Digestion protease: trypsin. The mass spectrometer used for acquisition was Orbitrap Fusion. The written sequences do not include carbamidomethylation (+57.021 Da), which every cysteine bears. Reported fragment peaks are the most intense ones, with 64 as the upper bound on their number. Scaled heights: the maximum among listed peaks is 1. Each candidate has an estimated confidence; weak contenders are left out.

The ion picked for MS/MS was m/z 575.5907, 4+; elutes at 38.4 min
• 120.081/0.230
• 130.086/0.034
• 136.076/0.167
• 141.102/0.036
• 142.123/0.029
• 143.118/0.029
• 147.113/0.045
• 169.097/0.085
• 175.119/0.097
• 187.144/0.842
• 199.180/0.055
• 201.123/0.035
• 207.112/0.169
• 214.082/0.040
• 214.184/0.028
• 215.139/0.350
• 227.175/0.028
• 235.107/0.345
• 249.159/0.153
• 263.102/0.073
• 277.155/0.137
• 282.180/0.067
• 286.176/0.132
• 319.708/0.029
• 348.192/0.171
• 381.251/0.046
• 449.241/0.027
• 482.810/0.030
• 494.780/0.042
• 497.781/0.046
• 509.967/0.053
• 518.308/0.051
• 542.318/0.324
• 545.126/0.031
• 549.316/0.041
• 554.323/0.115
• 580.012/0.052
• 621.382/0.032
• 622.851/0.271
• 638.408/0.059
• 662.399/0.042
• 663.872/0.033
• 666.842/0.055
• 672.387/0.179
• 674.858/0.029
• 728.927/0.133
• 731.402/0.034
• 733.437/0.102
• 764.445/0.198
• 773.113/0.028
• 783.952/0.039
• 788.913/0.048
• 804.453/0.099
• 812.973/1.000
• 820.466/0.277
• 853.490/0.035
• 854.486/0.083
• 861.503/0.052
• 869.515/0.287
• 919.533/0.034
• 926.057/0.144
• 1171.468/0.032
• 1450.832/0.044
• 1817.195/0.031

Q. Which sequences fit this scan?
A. {"TLAYILPAIVHINNQPPIRR": "near certain"}

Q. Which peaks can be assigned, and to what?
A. 175.12 -> y1, 638.41 -> y5, 319.71 -> y5^2, 497.78 -> y8^2, 554.32 -> y9^2, 622.85 -> y10^2, 672.39 -> y11^2, 728.93 -> y12^2, 764.45 -> y13^2, 509.97 -> y13^3, 812.97 -> y14^2, 542.32 -> y14^3, 869.52 -> y15^2, 580.01 -> y15^3, 926.06 -> y16^2, 733.44 -> y19^3, 215.14 -> b2, 286.18 -> b3, 449.24 -> b4, 621.38 -> y5-NH3, 663.87 -> y11-NH3^2, 804.45 -> y14-NH3^2, 187.14 -> a2, 141.10 -> internal PA-CO, 169.10 -> internal PA, 199.18 -> internal IL-CO, 207.11 -> internal AY-CO, 227.18 -> internal IL, 235.11 -> internal AY, 249.16 -> internal YI-CO, 277.16 -> internal YI, 282.18 -> internal LPA, 348.19 -> internal LAY, 381.25 -> internal PAIV, 518.31 -> internal PAIVH, 136.08 -> imm Y

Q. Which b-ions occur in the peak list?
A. b2, b3 and b4.

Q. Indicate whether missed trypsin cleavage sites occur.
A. Cleavage was missed after R19, for a total of 1.

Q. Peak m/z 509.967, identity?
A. Ion y13^3 is the peak at m/z 509.967: the last 13 residues (AIVHINNQPPIRR), charge 3+.

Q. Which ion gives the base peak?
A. m/z: 812.973 | Ion: y14^2 | Description: the last 14 residues (PAIVHINNQPPIRR), charge 2+